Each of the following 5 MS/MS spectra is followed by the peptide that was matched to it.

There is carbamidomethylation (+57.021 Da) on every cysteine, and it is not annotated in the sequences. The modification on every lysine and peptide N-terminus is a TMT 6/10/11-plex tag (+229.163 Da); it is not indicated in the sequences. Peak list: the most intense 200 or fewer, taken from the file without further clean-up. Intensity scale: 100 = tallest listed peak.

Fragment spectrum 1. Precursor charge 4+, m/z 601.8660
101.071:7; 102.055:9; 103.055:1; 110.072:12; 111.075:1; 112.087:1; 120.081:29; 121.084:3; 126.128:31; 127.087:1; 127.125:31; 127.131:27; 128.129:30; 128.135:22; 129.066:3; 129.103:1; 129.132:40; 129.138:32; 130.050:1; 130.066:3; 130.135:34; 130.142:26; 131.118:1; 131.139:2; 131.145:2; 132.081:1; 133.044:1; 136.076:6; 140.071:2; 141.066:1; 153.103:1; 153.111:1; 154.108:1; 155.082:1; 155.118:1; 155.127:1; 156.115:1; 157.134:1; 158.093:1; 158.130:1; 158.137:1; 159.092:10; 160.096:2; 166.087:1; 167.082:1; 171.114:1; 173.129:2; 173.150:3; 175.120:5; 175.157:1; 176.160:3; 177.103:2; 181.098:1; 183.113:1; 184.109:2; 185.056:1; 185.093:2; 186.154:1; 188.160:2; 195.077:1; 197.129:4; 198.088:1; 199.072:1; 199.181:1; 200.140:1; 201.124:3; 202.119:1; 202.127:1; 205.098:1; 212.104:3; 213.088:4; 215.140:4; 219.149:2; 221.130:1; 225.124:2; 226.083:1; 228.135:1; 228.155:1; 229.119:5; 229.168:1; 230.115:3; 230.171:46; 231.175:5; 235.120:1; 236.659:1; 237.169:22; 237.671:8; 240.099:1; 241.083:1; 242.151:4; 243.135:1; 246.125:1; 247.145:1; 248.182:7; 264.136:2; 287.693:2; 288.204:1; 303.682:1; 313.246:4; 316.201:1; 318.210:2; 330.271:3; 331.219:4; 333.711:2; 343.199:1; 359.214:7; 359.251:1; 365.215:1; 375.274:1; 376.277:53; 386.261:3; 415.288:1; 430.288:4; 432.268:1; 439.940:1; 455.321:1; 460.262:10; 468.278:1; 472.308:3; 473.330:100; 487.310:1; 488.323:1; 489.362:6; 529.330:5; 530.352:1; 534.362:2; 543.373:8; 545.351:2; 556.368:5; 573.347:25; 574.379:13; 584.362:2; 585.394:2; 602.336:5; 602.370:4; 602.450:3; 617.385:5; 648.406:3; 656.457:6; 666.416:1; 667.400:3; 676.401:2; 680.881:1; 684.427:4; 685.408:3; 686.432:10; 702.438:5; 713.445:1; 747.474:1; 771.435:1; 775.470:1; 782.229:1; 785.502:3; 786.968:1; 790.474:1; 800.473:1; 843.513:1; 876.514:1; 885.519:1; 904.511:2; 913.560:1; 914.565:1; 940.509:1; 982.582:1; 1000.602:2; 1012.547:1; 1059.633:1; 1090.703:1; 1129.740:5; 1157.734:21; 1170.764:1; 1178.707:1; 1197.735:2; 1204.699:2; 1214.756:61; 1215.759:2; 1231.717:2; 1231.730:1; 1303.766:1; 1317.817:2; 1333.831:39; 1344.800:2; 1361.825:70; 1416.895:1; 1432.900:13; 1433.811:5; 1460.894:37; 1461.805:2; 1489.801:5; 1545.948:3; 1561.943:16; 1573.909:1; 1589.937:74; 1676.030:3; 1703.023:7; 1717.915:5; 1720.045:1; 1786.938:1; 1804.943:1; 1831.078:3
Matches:
1) ETLINKGFVEIQTPK (confidence 99%)
Share of listed intensity explained: 81%
Cleavages seen: 14 of 14
From protein: Aspartate--tRNA ligase, cytoplasmic (DARS1, P14868)
Fragment matches: y1 at 376.277 | y2 at 473.330 | y2²⁺ at 237.169 | y3 at 574.379 | y3²⁺ at 287.693 | y4 at 702.438 | b1 at 359.214 | b2 at 460.262 | b3 at 573.347 | b4 at 686.432 | b5 at 800.473 | b6 at 1157.734 | b7 at 1214.756 | b8 at 1361.825 | b9 at 1460.894 | b10 at 1589.937 | b11 at 1703.023 | b12 at 1831.078 | y1-NH3 at 359.251 | y2-H2O at 455.321 | y3-H2O at 556.368 | y4-H2O at 684.427 | y4-NH3 at 685.408 | b7-NH3 at 1197.735 | b8-NH3 at 1344.800 | a1 at 331.219 | a2 at 432.268 | a3 at 545.351 | a6 at 1129.740 | a8 at 1333.831 | a9 at 1432.900 | a10 at 1561.943 | GF-CO internal at 177.103 | TL-H2O internal at 197.129 | IN-CO internal at 200.140 | VE-CO internal at 201.124 | QT-CO internal at 202.119 | GF internal at 205.098 | QT-H2O internal at 212.104 | TL internal at 215.140 | FV-CO internal at 219.149 | EI-H2O internal at 225.124 | IN internal at 228.135 | VE internal at 229.119 | QT internal at 230.115 | IQ internal at 242.151 | EI internal at 243.135 | FV internal at 247.145 | IQT internal at 343.199 | KG internal at 415.288 | NK internal at 472.308 | NKG internal at 529.330 | INK internal at 585.394 | NKGF internal at 676.401 | immonium Q at 101.071 | immonium E at 102.055 | immonium F at 120.081 | whole tag at 230.171 | tag reporter at 126.128 | tag reporter at 127.125 | tag reporter at 127.131 | tag reporter at 128.129 | tag reporter at 128.135 | tag reporter at 129.132 | tag reporter at 129.138 | tag reporter at 130.135 | tag reporter at 130.142 | tag reporter at 131.139 | tag reporter at 131.145 | immonium F iso1 at 121.084 | VE-CO internal iso1 at 202.127 | whole tag iso1 at 231.175 | y2²⁺ iso1 at 237.671 | b7 iso1 at 1215.759

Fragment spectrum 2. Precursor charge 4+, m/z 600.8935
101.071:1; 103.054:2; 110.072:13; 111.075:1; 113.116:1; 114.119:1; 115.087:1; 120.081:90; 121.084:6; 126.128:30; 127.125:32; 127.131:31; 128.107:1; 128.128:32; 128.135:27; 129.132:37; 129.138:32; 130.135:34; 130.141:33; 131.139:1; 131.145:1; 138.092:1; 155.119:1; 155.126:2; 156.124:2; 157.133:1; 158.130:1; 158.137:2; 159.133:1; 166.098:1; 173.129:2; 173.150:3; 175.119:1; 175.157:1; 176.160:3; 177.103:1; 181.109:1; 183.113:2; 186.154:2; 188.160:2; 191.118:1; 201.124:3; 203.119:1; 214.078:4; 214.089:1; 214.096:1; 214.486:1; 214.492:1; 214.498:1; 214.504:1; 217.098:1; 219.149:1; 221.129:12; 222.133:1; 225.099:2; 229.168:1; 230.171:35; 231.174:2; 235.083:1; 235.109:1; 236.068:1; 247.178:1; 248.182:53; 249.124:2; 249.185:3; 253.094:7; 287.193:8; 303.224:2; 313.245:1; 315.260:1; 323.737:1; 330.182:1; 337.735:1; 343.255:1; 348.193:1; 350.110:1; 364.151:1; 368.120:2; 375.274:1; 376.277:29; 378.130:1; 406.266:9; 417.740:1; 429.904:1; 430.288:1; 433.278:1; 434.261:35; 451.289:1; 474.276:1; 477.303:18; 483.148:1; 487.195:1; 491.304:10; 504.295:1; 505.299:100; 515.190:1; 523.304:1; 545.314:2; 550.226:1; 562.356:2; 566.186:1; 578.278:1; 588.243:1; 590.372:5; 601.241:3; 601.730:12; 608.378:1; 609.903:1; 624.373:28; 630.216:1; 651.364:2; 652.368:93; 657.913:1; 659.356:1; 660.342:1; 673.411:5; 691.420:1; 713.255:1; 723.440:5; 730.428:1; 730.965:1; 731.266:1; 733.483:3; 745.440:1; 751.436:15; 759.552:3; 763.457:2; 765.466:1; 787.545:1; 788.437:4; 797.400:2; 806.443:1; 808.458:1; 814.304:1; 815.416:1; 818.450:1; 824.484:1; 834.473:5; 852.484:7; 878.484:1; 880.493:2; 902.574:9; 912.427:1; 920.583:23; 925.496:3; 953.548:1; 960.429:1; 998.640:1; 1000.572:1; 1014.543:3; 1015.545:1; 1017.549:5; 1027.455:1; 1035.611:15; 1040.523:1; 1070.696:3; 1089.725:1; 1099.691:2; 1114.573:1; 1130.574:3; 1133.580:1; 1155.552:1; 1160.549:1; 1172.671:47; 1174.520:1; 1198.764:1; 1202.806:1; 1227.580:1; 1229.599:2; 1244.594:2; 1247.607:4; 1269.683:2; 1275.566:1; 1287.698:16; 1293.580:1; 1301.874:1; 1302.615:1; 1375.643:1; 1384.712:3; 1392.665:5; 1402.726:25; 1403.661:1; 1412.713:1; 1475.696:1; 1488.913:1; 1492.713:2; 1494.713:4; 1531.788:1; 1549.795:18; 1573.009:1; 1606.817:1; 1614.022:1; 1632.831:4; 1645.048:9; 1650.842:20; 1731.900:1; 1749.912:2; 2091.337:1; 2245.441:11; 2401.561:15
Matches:
1) SKLPNTVLGKIWK (confidence 90%)
Share of listed intensity explained: 28%
Cleavages seen: 8 of 12
From protein: EH domain-containing protein 1 (EHD1, Q9H4M9)
Fragment matches: y1 at 376.277 | y2 at 562.356 | y5 at 1089.725 | y6 at 1202.806 | y7 at 1301.874 | y10 at 1614.022 | b2²⁺ at 337.735 | b3 at 787.545 | b5 at 998.640 | b6 at 1099.691 | b7 at 1198.764 | a3 at 759.552 | whole tag at 230.171 | tag reporter at 126.128 | tag reporter at 127.125 | tag reporter at 127.131 | tag reporter at 128.128 | tag reporter at 128.135 | tag reporter at 129.132 | tag reporter at 129.138 | tag reporter at 130.135 | tag reporter at 130.141 | tag reporter at 131.139 | tag reporter at 131.145 | whole tag iso1 at 231.174

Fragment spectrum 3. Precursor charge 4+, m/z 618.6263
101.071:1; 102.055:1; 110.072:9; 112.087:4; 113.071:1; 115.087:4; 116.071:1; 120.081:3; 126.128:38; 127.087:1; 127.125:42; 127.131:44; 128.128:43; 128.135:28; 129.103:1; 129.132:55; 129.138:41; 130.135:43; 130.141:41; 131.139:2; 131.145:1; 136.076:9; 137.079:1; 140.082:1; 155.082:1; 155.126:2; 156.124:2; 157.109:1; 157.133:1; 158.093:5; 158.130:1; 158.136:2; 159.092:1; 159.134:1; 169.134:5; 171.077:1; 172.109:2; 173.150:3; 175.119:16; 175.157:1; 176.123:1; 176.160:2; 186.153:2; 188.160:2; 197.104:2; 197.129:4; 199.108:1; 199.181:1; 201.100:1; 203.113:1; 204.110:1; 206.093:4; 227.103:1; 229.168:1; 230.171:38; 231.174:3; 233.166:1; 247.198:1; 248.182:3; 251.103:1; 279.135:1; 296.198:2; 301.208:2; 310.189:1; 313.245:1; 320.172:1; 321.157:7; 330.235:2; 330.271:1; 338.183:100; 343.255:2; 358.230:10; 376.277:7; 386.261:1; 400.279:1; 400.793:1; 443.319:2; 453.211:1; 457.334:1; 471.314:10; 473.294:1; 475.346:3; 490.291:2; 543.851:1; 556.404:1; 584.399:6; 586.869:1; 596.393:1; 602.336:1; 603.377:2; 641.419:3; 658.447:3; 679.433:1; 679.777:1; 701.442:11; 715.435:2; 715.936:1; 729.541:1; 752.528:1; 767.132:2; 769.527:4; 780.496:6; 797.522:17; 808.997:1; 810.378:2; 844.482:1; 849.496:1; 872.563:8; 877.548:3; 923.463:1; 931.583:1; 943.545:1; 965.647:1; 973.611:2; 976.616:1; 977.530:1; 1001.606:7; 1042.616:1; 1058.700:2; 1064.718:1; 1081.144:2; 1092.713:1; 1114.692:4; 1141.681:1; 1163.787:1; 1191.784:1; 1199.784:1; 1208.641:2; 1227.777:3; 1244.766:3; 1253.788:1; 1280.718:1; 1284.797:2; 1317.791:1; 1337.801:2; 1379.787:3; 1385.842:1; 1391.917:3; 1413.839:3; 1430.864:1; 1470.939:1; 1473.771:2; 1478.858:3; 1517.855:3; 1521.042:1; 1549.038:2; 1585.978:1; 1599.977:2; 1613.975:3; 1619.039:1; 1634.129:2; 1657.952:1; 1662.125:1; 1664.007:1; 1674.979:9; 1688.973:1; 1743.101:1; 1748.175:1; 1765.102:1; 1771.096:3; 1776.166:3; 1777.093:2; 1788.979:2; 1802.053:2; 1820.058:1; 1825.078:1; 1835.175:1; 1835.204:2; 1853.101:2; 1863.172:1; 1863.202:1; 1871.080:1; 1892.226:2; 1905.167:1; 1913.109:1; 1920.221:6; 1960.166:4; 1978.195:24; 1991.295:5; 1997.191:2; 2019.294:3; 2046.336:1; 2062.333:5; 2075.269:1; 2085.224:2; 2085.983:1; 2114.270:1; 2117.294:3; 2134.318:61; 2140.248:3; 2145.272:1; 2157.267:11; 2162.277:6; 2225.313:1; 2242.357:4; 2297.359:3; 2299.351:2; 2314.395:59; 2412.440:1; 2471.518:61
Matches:
1) QIIGRPVVVKLNSGVDYR (confidence 99%)
Share of listed intensity explained: 66%
Cleavages seen: 16 of 17
From protein: U6 snRNA-associated Sm-like protein LSm6 (LSM6, P62312)
Fragment matches: y1 at 175.119 | y2 at 338.183 | y3 at 453.211 | y7 at 810.378 | y8 at 923.463 | y9 at 1280.718 | y10 at 1379.787 | y11 at 1478.858 | y13 at 1674.979 | y17 at 2114.270 | b1 at 358.230 | b2 at 471.314 | b3 at 584.399 | b4 at 641.419 | b5 at 797.522 | b8 at 1092.713 | b9 at 1191.784 | b9²⁺ at 596.393 | b10 at 1549.038 | b11 at 1662.125 | b12 at 1776.166 | b13 at 1863.202 | b14 at 1920.221 | b15 at 2019.294 | b16 at 2134.318 | y1-H2O at 157.109 | y1-NH3 at 158.093 | y2-H2O at 320.172 | y2-NH3 at 321.157 | y13-NH3 at 1657.952 | y15-NH3 at 1871.080 | b5-NH3 at 780.496 | b6-NH3 at 877.548 | b7-NH3 at 976.616 | b16-NH3 at 2117.294 | a1 at 330.235 | a2 at 443.319 | a3 at 556.404 | a5 at 769.527 | a8 at 1064.718 | a9 at 1163.787 | a10 at 1521.042 | a11 at 1634.129 | a12 at 1748.175 | a13 at 1835.204 | a14 at 1892.226 | a15 at 1991.295 | PV-CO internal at 169.134 | PV internal at 197.129 | PVV internal at 296.198 | VK internal at 457.334 | PVVVK internal at 752.528 | immonium Q at 101.071 | immonium R-NH3 at 112.087 | immonium Y at 136.076 | whole tag at 230.171 | tag reporter at 126.128 | tag reporter at 127.125 | tag reporter at 127.131 | tag reporter at 128.128 | tag reporter at 128.135 | tag reporter at 129.132 | tag reporter at 129.138 | tag reporter at 130.135 | tag reporter at 130.141 | tag reporter at 131.139 | tag reporter at 131.145 | immonium Y iso1 at 137.079 | y1 iso1 at 176.123 | whole tag iso1 at 231.174

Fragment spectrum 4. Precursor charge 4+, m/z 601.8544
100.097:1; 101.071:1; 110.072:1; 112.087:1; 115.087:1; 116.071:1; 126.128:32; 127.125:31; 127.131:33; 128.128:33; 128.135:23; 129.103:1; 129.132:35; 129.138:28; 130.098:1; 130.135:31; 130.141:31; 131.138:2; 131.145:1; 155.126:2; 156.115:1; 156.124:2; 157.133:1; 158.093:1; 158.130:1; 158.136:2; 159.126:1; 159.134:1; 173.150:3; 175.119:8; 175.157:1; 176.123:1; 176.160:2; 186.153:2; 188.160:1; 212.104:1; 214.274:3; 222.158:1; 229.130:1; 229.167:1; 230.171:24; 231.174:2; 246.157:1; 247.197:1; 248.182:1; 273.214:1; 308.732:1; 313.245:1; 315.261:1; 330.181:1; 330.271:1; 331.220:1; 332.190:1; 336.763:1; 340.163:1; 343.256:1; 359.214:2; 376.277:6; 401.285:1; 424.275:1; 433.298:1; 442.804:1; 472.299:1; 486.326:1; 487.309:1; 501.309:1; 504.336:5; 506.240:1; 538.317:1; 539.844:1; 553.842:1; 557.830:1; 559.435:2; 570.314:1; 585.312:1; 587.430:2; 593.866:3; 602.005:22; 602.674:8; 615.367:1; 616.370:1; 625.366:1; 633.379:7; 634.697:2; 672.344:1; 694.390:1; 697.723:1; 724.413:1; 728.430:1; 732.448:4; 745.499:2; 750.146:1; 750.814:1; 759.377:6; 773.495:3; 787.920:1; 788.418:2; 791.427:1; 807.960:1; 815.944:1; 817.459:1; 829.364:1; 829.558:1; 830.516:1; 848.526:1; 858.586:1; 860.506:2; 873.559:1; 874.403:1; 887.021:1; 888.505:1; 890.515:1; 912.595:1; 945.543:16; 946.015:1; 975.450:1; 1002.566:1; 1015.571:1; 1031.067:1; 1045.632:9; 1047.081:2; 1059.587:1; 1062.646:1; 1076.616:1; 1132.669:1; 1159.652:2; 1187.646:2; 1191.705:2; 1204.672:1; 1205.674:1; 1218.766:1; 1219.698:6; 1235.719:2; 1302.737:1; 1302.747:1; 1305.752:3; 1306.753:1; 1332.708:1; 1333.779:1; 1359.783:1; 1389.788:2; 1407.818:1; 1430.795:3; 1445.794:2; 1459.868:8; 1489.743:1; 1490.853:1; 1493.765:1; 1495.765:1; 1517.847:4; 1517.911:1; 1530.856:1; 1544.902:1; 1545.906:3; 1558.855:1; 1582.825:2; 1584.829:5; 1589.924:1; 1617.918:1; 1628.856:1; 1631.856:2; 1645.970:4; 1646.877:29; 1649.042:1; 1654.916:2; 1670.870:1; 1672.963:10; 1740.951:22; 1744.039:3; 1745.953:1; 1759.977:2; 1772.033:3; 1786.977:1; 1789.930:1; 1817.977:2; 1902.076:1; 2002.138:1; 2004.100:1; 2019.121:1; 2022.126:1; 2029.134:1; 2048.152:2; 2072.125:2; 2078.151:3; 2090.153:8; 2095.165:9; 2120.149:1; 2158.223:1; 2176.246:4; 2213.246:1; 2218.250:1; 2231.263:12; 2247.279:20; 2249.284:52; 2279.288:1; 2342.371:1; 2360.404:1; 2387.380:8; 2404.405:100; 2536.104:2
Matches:
1) KGEGDGGQKQVEQK (confidence 99%)
Share of listed intensity explained: 57%
Cleavages seen: 12 of 13
From protein: Chromodomain-helicase-DNA-binding protein 3 (CHD3, Q12873)
Fragment matches: y1 at 376.277 | y2 at 504.336 | y3 at 633.379 | y4 at 732.448 | y5 at 860.506 | y9 at 1459.868 | y13 at 1817.977 | b1 at 587.430 | b3 at 773.495 | b4 at 830.516 | b5 at 945.543 | b6 at 1002.566 | b7 at 1059.587 | b8 at 1187.646 | b9 at 1544.902 | b10 at 1672.963 | b11 at 1772.033 | b13 at 2029.134 | y2-H2O at 486.326 | y2-NH3 at 487.309 | y3-H2O at 615.367 | a1 at 559.435 | a3 at 745.499 | a8 at 1159.652 | a11 at 1744.039 | parent at 2404.405 | immonium Q at 101.071 | whole tag at 230.171 | tag reporter at 126.128 | tag reporter at 127.125 | tag reporter at 127.131 | tag reporter at 128.128 | tag reporter at 128.135 | tag reporter at 129.132 | tag reporter at 129.138 | tag reporter at 130.135 | tag reporter at 130.141 | tag reporter at 131.138 | tag reporter at 131.145 | whole tag iso1 at 231.174

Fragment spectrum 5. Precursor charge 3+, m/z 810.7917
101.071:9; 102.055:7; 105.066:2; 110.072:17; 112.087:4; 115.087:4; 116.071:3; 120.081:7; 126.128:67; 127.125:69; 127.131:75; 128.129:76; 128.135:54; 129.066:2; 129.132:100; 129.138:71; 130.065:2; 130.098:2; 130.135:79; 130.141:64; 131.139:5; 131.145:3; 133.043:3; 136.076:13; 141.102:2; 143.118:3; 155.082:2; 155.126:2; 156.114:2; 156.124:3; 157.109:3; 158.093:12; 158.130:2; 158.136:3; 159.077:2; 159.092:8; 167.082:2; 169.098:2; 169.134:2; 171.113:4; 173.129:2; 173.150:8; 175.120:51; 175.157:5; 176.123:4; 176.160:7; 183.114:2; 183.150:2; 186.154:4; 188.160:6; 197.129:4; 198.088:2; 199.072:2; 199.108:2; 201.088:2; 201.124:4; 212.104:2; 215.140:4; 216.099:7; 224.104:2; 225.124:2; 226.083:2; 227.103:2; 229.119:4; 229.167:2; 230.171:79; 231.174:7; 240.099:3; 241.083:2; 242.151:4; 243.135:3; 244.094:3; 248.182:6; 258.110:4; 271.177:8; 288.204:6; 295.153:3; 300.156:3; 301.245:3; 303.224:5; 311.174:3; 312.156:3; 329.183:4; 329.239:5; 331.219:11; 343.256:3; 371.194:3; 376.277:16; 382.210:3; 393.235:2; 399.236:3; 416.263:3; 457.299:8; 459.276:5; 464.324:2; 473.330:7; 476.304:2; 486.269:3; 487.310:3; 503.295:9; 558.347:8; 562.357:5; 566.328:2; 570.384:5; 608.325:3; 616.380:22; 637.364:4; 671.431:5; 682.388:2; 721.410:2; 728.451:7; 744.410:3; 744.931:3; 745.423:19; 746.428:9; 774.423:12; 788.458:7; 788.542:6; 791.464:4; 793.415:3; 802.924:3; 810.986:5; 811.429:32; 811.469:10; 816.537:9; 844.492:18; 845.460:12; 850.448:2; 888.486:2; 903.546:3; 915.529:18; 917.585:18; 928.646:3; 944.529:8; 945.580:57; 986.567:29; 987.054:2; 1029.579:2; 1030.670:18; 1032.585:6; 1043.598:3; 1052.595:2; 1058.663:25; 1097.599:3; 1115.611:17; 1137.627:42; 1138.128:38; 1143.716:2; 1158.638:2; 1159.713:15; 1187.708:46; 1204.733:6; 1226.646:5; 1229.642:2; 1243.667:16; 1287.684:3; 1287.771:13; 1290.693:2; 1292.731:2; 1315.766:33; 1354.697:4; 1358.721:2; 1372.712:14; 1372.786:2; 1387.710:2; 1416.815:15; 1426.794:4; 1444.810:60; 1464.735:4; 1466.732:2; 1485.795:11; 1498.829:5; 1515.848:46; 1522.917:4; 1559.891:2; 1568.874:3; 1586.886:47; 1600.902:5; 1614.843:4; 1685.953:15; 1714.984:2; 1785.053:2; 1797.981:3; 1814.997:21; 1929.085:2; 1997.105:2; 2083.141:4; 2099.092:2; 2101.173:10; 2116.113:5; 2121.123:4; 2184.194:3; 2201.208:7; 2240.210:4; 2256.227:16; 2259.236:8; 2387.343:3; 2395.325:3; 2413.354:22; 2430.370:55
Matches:
1) TQKEIEQEAAVELSQLR (confidence 99%)
Share of listed intensity explained: 74%
Cleavages seen: 16 of 16
From protein: Cytochrome b-c1 complex subunit Rieske, mitochondrial (UQCRFS1, P47985)
Fragment matches: y1 at 175.120 | y2 at 288.204 | y3 at 416.263 | y4 at 503.295 | y5 at 616.380 | y6 at 745.423 | y7 at 844.492 | y8 at 915.529 | y9 at 986.567 | y10 at 1115.611 | y11 at 1243.667 | y12 at 1372.712 | y13 at 1485.795 | y14 at 1614.843 | b1 at 331.219 | b2 at 459.276 | b3 at 816.537 | b4 at 945.580 | b5 at 1058.663 | b6 at 1187.708 | b7 at 1315.766 | b8 at 1444.810 | b9 at 1515.848 | b10 at 1586.886 | b11 at 1685.953 | b12 at 1814.997 | y1-H2O at 157.109 | y1-NH3 at 158.093 | y2-NH3 at 271.177 | y3-NH3 at 399.236 | y4-NH3 at 486.269 | y10-H2O at 1097.599 | y11-NH3 at 1226.646 | y12-H2O at 1354.697 | y16-NH3 at 2083.141 | b8-H2O at 1426.794 | b9-NH3 at 1498.829 | b10-H2O at 1568.874 | b12-NH3 at 1797.981 | b14-H2O at 1997.105 | a1 at 303.224 | a3 at 788.542 | a4 at 917.585 | a5 at 1030.670 | a6 at 1159.713 | a7 at 1287.771 | a8 at 1416.815 | parent at 2430.370 | AV-CO internal at 143.118 | AV internal at 171.113 | LS-CO internal at 173.129 | LS-H2O internal at 183.114 | SQ-H2O internal at 198.088 | EA internal at 201.088 | LS internal at 201.124 | EI-CO internal at 215.140 | SQ internal at 216.099 | EI-H2O internal at 225.124 | VE internal at 229.119 | EQ-H2O internal at 240.099 | QL internal at 242.151 | EI internal at 243.135 | EQ internal at 258.110 | AVE internal at 300.156 | LSQ-H2O internal at 311.174 | LSQ internal at 329.183 | IEQ internal at 371.194 | KE internal at 487.310 | QKEI internal at 728.451 | immonium Q at 101.071 | immonium E at 102.055 | immonium R-NH3 at 112.087 | whole tag at 230.171 | tag reporter at 126.128 | tag reporter at 127.125 | tag reporter at 127.131 | tag reporter at 128.129 | tag reporter at 128.135 | tag reporter at 129.132 | tag reporter at 129.138 | tag reporter at 130.135 | tag reporter at 130.141 | tag reporter at 131.139 | tag reporter at 131.145 | y1 iso1 at 176.123 | whole tag iso1 at 231.174 | y6 iso1 at 746.428

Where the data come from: Sample organism: Homo sapiens. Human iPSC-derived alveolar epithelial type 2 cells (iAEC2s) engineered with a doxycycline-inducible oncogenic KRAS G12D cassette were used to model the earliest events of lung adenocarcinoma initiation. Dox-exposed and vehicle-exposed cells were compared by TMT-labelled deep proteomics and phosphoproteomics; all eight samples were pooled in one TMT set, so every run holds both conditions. Proteins were subjected to digestion with trypsin. Run on Q Exactive HF-X. Multiply charged fragments may be listed at their singly charged m/z, since the data were charge-deconvoluted.